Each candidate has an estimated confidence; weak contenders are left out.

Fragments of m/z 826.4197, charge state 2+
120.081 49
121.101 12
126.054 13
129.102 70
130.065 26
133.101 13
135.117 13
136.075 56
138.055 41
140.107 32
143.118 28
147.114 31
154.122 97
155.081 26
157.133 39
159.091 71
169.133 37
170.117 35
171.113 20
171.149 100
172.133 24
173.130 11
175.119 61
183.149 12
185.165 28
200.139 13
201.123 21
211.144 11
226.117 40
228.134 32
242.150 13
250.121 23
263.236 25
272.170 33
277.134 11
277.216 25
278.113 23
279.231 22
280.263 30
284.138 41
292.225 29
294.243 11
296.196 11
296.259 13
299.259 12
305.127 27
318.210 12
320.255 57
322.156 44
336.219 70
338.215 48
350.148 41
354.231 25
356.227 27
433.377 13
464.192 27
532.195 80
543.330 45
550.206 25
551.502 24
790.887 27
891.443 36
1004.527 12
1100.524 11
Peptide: WYNLAIGSTCPWLK, probability 80%; alternatively something unlisted, probability 20%
Assigned peaks: 129.10 -> y1-H2O; 136.08 -> immonium Y; 147.11 -> y1; 159.09 -> immonium W; 322.16 -> a2; 350.15 -> b2; 464.19 -> b3; 543.33 -> y4; 891.44 -> y8; 1004.53 -> y9

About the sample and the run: Taxon: Homo sapiens. The study surveys proteins other than human chorionic gonadotrophin in commercial hCG pharmaceutical formulations. Several batches of urine-derived products and one recombinant product were digested and analysed by shotgun proteomics to identify contaminating urinary proteins. The digesting enzyme was trypsin. Fragmentation was carried out by HCD, with Q Exactive as the instrument.